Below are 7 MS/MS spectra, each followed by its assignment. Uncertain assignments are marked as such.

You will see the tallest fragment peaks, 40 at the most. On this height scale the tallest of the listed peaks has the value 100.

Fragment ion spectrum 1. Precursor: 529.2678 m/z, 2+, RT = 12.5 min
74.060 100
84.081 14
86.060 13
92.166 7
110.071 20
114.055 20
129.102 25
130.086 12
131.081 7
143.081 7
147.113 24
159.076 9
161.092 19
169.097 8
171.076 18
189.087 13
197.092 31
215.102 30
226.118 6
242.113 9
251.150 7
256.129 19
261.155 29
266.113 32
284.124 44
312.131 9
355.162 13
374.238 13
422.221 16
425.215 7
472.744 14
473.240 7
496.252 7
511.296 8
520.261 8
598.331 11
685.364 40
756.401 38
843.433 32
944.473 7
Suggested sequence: (+42.01)-ATSASSHLNK [0.99]
Neutral mass: 1056.521 Da
Peak annotations: 147.113: y1 | 261.155: y2 | 374.238: y3 | 511.296: y4 | 598.331: y5 | 685.364: y6 | 756.401: y7 | 843.433: y8 | 422.221: y8++ | 944.473: y9 | 472.744: y9++ | 114.055: b1 | 215.102: b2 | 129.102: y1-H2O | 130.086: y1-NH3 | 197.092: b2-H2O | 284.124: b3-H2O | 355.162: b4-H2O | 86.060: a1 | 520.261: prec-H2O++ | 131.081: int. SA-CO | 159.076: int. SA | 161.092: int. TS-CO | 171.076: int. TS-H2O | 189.087: int. TS | 251.150: int. HL | 312.131: int. SSH | 425.215: int. SSHL | 74.060: immonium T | 84.081: immonium K-NH3 | 110.071: immonium H

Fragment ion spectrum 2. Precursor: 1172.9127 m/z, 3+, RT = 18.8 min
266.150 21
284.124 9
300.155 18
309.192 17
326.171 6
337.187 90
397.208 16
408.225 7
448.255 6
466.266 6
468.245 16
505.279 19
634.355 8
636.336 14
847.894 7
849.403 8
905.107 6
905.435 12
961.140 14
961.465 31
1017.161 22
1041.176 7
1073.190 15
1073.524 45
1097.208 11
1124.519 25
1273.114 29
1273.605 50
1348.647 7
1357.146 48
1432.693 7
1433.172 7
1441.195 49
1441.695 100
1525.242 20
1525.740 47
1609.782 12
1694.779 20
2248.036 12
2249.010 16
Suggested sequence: DLAPAPAPAPAPSLPGNLGDGTLSC(+57.02)RPEC(+57.02)SGELTK [0.60]
Neutral mass: 3515.716 Da
Peak annotations: 1694.779: y15 | 847.894: y15++ | 2248.036: y21 | 1124.519: y21++ | 1273.114: y24++ | 1357.146: y26++ | 1441.195: y28++ | 1525.242: y30++ | 1073.190: y32+++ | 300.155: b3 | 397.208: b4 | 468.245: b5 | 636.336: b7 | 1348.647: y26-NH3++ | 1432.693: y28-NH3++ | 266.150: int. PAP | 337.187: int. APAP | 466.266: int. PAPSL | 505.279: int. PAPAPA | 1073.524: y32+++ iso1 | 1273.605: y24++ iso1 | 1441.695: y28++ iso1 | 1525.740: y30++ iso1

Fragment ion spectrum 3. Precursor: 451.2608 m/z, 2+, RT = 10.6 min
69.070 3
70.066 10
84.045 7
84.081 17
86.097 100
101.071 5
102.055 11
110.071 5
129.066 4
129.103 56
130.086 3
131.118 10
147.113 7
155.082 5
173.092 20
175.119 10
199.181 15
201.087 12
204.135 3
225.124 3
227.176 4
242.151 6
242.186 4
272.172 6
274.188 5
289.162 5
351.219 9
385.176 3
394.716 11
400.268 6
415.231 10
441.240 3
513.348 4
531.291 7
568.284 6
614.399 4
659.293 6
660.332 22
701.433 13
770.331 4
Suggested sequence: AESTIKPR [0.99]
Neutral mass: 900.507 Da
Peak annotations: 175.119: y1 | 272.172: y2 | 400.268: y3 | 513.348: y4 | 614.399: y5 | 701.433: y6 | 351.219: y6++ | 201.087: b2 | 173.092: a2 | 242.186: int. IK | 70.066: immonium P | 84.045: immonium E-H2O | 84.081: immonium K-NH3 | 86.097: immonium L/I | 102.055: immonium E

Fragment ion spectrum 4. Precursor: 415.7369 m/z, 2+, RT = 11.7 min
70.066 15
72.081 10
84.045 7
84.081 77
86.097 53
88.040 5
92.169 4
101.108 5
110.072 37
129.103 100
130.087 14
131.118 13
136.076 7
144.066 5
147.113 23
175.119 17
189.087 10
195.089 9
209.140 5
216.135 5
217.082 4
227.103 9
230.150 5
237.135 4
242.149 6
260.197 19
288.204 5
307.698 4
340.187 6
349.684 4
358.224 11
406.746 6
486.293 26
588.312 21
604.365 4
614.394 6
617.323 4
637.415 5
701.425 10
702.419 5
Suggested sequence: DTKPELK [0.98]
Neutral mass: 829.459 Da
Peak annotations: 147.113: y1 | 260.197: y2 | 486.293: y4 | 614.394: y5 | 307.698: y5++ | 358.224: y6++ | 217.082: b2 | 129.103: y1-H2O | 130.087: y1-NH3 | 88.040: a1 | 189.087: a2 | 340.187: int. PEL | 70.066: immonium P | 84.045: immonium E-H2O | 84.081: immonium K-NH3 | 86.097: immonium L/I | 101.108: immonium K

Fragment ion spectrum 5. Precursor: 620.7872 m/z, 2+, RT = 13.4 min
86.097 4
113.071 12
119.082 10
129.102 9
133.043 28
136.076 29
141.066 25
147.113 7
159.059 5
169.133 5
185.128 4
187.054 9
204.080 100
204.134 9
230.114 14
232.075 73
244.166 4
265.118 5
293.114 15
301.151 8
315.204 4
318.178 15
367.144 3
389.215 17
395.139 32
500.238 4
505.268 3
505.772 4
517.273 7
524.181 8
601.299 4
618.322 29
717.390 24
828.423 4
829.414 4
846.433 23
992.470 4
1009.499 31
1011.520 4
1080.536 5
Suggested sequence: C(+57.02)AYEVTQANGK [0.99]
Neutral mass: 1239.560 Da
Peak annotations: 147.113: y1 | 204.134: y2 | 318.178: y3 | 389.215: y4 | 517.273: y5 | 618.322: y6 | 717.390: y7 | 846.433: y8 | 1009.499: y9 | 1080.536: y10 | 232.075: b2 | 395.139: b3 | 524.181: b4 | 129.102: y1-H2O | 301.151: y3-NH3 | 601.299: y6-NH3 | 828.423: y8-H2O | 992.470: y9-NH3 | 133.043: a1 | 204.080: a2 | 367.144: a3 | 230.114: int. TQ | 265.118: int. YE-CO | 293.114: int. YE | 136.076: immonium Y

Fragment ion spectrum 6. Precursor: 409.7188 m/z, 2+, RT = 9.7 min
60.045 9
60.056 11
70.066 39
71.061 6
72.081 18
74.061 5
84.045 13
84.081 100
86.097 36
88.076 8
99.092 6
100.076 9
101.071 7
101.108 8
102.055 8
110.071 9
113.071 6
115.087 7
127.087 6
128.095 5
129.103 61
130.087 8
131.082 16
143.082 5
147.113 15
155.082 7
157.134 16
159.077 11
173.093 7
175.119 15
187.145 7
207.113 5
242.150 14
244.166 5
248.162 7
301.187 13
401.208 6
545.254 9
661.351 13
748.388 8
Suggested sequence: KEVEGEK [0.55]
Neutral mass: 817.423 Da
Peak annotations: 147.113: y1 | 129.103: y1-H2O | 130.087: y1-NH3 | 101.108: a1 | 401.208: prec-NH3++ | 72.081: immonium V | 84.045: immonium E-H2O | 84.081: immonium K-NH3 | 102.055: immonium E

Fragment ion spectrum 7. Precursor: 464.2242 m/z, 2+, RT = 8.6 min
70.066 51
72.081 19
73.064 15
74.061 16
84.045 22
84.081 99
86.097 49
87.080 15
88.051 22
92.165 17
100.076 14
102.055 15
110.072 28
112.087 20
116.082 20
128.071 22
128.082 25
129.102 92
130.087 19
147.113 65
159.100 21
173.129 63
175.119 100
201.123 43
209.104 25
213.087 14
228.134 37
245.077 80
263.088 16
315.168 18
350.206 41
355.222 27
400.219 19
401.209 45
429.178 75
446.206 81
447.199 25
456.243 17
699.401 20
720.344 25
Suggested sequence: not identified
Neutral mass: 926.434 Da

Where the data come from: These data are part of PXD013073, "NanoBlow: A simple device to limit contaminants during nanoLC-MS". Source organism: Mus musculus. The digesting enzyme was trypsin. Instrument and fragmentation method: Q Exactive, HCD.